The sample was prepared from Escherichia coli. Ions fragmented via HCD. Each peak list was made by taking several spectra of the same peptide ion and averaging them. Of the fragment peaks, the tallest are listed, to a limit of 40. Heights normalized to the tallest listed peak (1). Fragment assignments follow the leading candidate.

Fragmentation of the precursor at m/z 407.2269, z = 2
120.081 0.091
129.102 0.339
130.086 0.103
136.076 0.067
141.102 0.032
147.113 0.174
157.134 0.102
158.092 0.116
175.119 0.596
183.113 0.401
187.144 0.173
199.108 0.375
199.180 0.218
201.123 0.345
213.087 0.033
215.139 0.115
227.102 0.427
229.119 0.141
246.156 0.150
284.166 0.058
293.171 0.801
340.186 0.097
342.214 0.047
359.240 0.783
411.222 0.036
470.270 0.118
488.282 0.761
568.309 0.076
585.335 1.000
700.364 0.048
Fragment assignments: 158.09 is y1-NH3 | 175.12 is y1 | 199.11 is int PE-CO | 201.12 is a2 | 213.09 is int DP | 227.10 is int PE | 229.12 is b2 | 246.16 is y2 | 284.17 is y5-H2O++ | 293.17 is y5++ | 340.19 is int PEL | 342.21 is y3-NH3 | 359.24 is y3 | 411.22 is int PELA | 470.27 is y4-H2O | 488.28 is y4 | 585.34 is y5 | 700.36 is y6
Matches:
  IDPELAR	65%
  LDPEIAR	30%
The I/L forms fit the peaks equally well.